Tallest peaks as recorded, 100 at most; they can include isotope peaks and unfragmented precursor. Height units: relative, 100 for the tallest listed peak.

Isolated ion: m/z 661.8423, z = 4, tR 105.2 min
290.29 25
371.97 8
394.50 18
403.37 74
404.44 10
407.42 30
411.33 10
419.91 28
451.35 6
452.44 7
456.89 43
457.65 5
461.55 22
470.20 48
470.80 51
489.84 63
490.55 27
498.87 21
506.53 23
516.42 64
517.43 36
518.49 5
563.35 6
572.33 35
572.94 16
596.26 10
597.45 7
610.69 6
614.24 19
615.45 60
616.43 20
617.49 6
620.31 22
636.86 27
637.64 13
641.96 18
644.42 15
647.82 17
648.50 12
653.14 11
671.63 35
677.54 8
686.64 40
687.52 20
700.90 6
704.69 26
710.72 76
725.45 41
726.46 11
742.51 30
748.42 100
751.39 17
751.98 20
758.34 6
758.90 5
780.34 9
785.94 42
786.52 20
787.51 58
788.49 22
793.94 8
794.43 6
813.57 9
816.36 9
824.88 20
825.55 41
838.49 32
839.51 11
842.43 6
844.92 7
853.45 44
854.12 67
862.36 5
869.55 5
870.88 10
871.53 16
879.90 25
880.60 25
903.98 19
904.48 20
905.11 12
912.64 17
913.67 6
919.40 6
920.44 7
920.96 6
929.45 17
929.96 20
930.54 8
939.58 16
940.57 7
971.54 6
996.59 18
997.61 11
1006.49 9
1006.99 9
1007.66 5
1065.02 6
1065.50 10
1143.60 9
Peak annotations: 290.29 y2 +DR, 403.37 y3 +L, 516.42 y4 +L, 615.45 y5 +V, 787.51 y7 +TA, 394.50 y7++, 751.39 y14++, 824.88 y15++ +F, 853.45 y16++ +G, 903.98 y17++ +T, 452.44 b1 +[+304.2071]-F, 725.45 b4 +GSE, 838.49 b5 +L, 939.58 b6 +T, 996.59 b7 +G, 1143.60 b8 +F, 758.34 b11++ +EQD, 793.94 b12++ +A, 879.90 b14++ +DG, 929.45 b15++ +V, 1065.02 b18++ +TAV, 869.55 y8-NH3, 842.43 b13-H2O++, 686.64 y6 or y13++, 404.44 y3 isotope, 616.43 y5 isotope, 726.46 b4 isotope, 788.49 y7 isotope, 839.51 b5 isotope, 940.57 b6 isotope, 997.61 b7 isotope
Match: [+304.2071]-FGSELTGFEQDADGVTAVLLDR 99%
Elemental formula: C110[13C]7H183N27[15N]2O40
Calculated monoisotopic mass: 2643.3353 Da
Bond coverage: 14 of 21
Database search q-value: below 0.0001
Source protein: Monooxygenase (KY5_6676, A0A291QJQ1)
Organism: Streptomyces formicae
Observed mass: 2643.340 Da
Stretches of unproven order: G2-E4, E9-D11, D13-G14, T16-A17, D21-R22

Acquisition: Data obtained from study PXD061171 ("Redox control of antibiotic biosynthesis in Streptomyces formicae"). The sample derives from Streptomyces formicae. Sample conditions: material: whole-cell biomass; medium: SFM agar; time: 5 days growth. Digest: trypsin. These are CID spectra acquired on Orbitrap Eclipse. Low-resolution MS/MS; allow 0.5 m/z on fragment masses.